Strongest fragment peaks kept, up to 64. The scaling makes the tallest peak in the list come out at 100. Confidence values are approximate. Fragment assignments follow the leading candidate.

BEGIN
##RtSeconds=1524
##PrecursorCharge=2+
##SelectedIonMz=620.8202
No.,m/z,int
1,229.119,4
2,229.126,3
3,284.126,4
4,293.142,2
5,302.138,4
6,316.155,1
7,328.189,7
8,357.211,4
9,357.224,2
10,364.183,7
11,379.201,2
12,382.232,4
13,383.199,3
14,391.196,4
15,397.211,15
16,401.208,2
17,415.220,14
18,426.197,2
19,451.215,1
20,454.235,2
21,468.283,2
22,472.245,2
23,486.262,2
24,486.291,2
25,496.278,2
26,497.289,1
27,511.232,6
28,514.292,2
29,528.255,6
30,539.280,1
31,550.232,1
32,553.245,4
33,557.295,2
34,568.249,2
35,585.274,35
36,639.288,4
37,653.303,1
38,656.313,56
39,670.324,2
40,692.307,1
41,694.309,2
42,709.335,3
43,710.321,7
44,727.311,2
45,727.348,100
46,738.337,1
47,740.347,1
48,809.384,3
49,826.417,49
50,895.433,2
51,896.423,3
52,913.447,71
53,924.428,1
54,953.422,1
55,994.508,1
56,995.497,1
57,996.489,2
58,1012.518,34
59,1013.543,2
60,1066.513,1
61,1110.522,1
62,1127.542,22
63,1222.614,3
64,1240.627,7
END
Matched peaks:
391.196 y3
528.255 y4
585.274 y5
656.313 y6
727.348 y7
364.183 y7^2
826.417 y8
913.447 y9
1012.518 y10
1127.542 y11
229.119 b2
328.189 b3
415.220 b4
514.292 b5
1066.513 b11
511.232 y4-17
568.249 y5-17
639.288 y6-17
709.335 y7-18
710.321 y7-17
809.384 y8-17
895.433 y9-18
896.423 y9-17
994.508 y10-18
995.497 y10-17
1110.522 y11-17
397.211 b4-18
496.278 b5-18
486.291 a5
1240.627 parent
284.126 DVS-18 internal
302.138 DVS internal
357.211 VSVA internal
Peptide call: IDVSVAAGHTDR
Match probability: 99%
Elemental formula: C51H85N17O19; Calculated mass: 1239.6208 Da; Share of listed intensity explained: 89%; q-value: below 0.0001; From protein: GRIP1-associated protein 1 (GRIPAP1, Q4V328)

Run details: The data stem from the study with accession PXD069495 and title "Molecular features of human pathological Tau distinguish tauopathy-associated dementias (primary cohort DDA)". The sample was prepared from Homo sapiens. Recorded for this sample: material: cerebral cortex; clinical group: chronic traumatic encephalopathy; extract: sarkosyl-insoluble fraction. Digest: trypsin. Instrument of acquisition: timsTOF Pro.